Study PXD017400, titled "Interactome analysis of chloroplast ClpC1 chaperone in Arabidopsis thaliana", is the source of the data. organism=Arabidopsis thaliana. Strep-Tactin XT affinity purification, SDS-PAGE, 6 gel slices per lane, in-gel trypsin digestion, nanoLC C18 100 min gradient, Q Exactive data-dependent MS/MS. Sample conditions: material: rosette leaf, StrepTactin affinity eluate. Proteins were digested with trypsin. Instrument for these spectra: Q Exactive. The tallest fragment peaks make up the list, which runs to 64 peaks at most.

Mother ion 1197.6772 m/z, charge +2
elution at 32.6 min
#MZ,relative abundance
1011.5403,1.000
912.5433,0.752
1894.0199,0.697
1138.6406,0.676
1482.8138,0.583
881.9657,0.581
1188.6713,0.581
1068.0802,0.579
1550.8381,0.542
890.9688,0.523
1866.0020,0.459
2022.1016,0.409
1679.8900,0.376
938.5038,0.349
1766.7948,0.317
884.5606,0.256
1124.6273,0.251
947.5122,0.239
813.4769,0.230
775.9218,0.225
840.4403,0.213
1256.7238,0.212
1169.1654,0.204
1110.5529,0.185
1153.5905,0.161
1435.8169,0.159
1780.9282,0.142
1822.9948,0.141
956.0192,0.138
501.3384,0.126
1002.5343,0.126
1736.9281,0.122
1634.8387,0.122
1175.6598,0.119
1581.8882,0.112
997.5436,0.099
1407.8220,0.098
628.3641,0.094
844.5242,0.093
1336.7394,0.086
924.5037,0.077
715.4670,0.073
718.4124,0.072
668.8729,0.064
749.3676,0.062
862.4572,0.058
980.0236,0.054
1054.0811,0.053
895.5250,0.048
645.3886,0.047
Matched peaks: y4 501.3384; y6 715.4670; y7 844.5242; y11 1256.7238; y13 1482.8138; y14 1581.8882; b5 628.3641; b6 813.4769; b7 912.5433; b9 1138.6406; b11 1336.7394; b11 2+ 668.8729; b12 1435.8169; b12 2+ 718.4124; b13 1550.8381; b13 2+ 775.9218; b14 1679.8900; b14 2+ 840.4403; b15 1780.9282; b15 2+ 890.9688; b16 1894.0199; b16 2+ 947.5122; b17 2022.1016; b17 2+ 1011.5403; b18 2+ 1068.0802; b19 2+ 1124.6273; b7-NH3 895.5250; b15-H2O 2+ 881.9657; b16-H2O 2+ 938.5038; b17-H2O 2+ 1002.5343; a12 1407.8220; precursor-H2O 2+ 1188.6713
Proposed peptide: RFQPVK(cam)VPEPTVDETIQILK
Estimated probability: 85%
Monoisotopic mass: 2393.3318 Da
Explained intensity: 79%
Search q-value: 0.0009
Protein: Chaperone protein ClpC1, chloroplastic (CLPC1, Q9FI56)
Species: Arabidopsis thaliana
Measured neutral mass: 2393.340 Da